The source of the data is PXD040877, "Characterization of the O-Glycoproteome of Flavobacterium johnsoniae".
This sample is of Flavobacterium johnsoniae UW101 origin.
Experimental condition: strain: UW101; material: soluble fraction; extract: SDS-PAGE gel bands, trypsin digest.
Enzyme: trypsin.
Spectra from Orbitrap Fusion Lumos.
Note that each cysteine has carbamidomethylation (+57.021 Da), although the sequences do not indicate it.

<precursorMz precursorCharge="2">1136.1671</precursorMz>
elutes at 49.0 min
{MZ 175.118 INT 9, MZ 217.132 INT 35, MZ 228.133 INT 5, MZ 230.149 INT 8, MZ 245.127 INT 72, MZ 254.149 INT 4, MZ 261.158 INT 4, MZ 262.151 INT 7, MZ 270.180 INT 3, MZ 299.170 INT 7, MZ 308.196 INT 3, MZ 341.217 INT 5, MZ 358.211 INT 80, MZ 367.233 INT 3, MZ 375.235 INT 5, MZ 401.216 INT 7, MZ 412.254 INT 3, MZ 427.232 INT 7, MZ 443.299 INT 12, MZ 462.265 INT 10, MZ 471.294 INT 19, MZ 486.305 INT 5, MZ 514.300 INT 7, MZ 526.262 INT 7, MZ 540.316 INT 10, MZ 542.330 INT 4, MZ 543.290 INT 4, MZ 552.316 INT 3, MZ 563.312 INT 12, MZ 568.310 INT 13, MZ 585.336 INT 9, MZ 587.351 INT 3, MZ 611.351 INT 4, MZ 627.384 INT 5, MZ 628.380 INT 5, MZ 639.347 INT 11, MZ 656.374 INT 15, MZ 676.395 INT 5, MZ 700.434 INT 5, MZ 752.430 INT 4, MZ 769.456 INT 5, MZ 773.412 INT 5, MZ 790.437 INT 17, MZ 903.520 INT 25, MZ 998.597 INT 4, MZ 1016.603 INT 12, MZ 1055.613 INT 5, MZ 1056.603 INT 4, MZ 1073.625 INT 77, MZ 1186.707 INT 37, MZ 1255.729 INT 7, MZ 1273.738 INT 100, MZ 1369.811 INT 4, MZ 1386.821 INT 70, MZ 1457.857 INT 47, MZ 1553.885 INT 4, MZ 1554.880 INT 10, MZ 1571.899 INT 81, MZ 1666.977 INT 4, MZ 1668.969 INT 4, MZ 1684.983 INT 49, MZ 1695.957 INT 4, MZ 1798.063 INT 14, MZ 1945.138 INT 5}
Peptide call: TKPFLLNALSLGIINLTSLSR, confident, 99%
PTMs: none
Chemical formula: C104H179N27O29
Intensity explained: 87%
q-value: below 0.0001
Observed mass: 2270.320 Da
Annotated peaks: 175.12 -> y1 | 217.13 -> internal PF-CO | 228.13 -> internal LN | 230.15 -> b2 | 245.13 -> internal PF | 261.16 -> internal FL | 262.15 -> y2 | 299.17 -> internal LNA | 341.22 -> internal LLN | 358.21 -> internal PFL | 375.24 -> y3 | 412.25 -> internal LLNA | 462.27 -> y4 | 471.29 -> internal PFLL | 486.31 -> internal KPFL | 563.31 -> y5 | 585.34 -> internal PFLLN | 587.35 -> b5 | 656.37 -> internal PFLLNA | 676.40 -> y6 | 700.43 -> b6 | 773.41 -> y7-NH3 | 790.44 -> y7 | 903.52 -> y8 | 998.60 -> b9 | 1016.60 -> y9 | 1055.61 -> y10-H2O | 1056.60 -> y10-NH3 | 1073.63 -> y10 | 1186.71 -> y11 | 1255.73 -> b12 | 1273.74 -> y12 | 1386.82 -> y13 | 1457.86 -> y14 | 1553.89 -> y15-H2O | 1554.88 -> y15-NH3 | 1571.90 -> y15 | 1666.98 -> y16-H2O | 1684.98 -> y16 | 1798.06 -> y17 | 1945.14 -> y18